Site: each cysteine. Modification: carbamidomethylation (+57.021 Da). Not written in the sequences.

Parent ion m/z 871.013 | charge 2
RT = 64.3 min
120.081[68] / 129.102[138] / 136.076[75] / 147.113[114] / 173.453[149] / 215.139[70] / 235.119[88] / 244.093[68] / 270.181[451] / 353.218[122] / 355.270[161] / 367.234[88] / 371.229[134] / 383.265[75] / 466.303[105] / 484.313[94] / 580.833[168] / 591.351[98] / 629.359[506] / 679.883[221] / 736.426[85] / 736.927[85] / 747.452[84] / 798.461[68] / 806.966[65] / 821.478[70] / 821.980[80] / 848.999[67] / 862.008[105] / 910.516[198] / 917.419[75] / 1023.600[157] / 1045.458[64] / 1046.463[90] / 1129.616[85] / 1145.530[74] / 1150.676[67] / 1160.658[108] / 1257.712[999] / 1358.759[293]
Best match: VGLITPHLYRPFSIK (confidence 0.99)
Mods: none | Formula: C84H133N21O19 | Calculated monoisotopic mass: 1740.0087 Da | Matched intensity: 81% | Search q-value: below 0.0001 | Residues whose order the peaks leave open: G2-L3, P11-I14
Identified fragments: y1 = 147.11, y5 = 591.35, y6 = 747.45, y7 = 910.52, y8 = 1023.60, y9 = 1160.66, y9++ = 580.83, y10 = 1257.71, y10++ = 629.36, y11 = 1358.76, y11++ = 679.88, y12++ = 736.43, y14++ = 821.48, b3 = 270.18, b4 = 383.27, b5 = 484.31, b10 = 1150.68, b5-H2O = 466.30, a2 = 129.10, a4 = 355.27, parent-H2O++ = 862.01, int. IT = 215.14, int. PH = 235.12, F immonium = 120.08, Y immonium = 136.08, y12++ 13C = 736.93, y14++ 13C = 821.98

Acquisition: Species listed for the study: Sulfurospirillum multivorans and Sulfurospirillum cavolei NBRC 109482. The enzyme used for digestion was trypsin. Tandem mass spectra were obtained on Orbitrap Fusion by means of HCD fragmentation.